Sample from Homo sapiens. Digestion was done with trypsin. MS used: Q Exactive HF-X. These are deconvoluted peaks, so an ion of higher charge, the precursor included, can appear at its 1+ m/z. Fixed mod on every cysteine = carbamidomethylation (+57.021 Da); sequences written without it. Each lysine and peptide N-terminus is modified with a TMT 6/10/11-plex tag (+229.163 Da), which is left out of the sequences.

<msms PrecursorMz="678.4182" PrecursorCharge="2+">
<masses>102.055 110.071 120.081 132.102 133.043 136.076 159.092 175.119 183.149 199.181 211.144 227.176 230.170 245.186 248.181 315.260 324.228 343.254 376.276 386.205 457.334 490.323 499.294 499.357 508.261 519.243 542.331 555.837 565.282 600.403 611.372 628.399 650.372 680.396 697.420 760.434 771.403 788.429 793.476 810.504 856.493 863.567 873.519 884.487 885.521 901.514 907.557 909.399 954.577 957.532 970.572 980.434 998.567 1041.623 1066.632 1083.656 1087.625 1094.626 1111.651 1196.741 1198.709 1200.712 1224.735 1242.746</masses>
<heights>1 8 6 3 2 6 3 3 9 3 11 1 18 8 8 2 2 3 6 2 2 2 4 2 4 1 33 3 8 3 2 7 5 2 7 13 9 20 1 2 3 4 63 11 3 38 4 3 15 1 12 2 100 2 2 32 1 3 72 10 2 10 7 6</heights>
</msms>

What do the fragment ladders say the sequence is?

The precursor ion (m/z 678.4182, charge 2+) has a neutral mass of 1354.822 Da.

Stepping through the b ions from the N-terminus, beginning from a proton (1.007):
b1 343.254: +342.247 = L/I with the terminal +229.16
b2 499.357: +156.103 = R
b3 628.399: +129.042 = E
b4 788.429: +160.030 = C(+57.02)
b5 901.514: +113.085 = L/I
b6 998.567: +97.053 = P
b7 1111.651: +113.084 = L/I
b8 1224.735: +113.084 = L/I
Remaining mass between the last b ion and MH+ - H2O: 113.08 = L/I

The matching sequence is LRECLPLII, which has a calculated mass of 1354.821 Da. Note that the steps do not separate L from I.

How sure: 99%
Annotated peaks: b6 = 998.567; b7 = 1111.651; a5 = 873.519; b5 = 901.514; a7 = 1083.656; b4 = 788.429; intact tag = 230.170; a4 = 760.434; a6 = 970.572; LP internal = 211.144; b5-NH3 = 884.487; a8 = 1196.741; LP-CO internal = 183.149; b4-NH3 = 771.403; y2 = 245.186; b8 = 1224.735; b3 = 628.399; a3 = 600.403; y1 = 132.102; b1 = 343.254; b7-NH3 = 1094.626; LPL internal = 324.228; b3-NH3 = 611.372; b4-NH3²⁺ = 386.205; a1 = 315.260; b2 = 499.357; C(cam) immonium = 133.043; E immonium = 102.055; y2-H2O = 227.176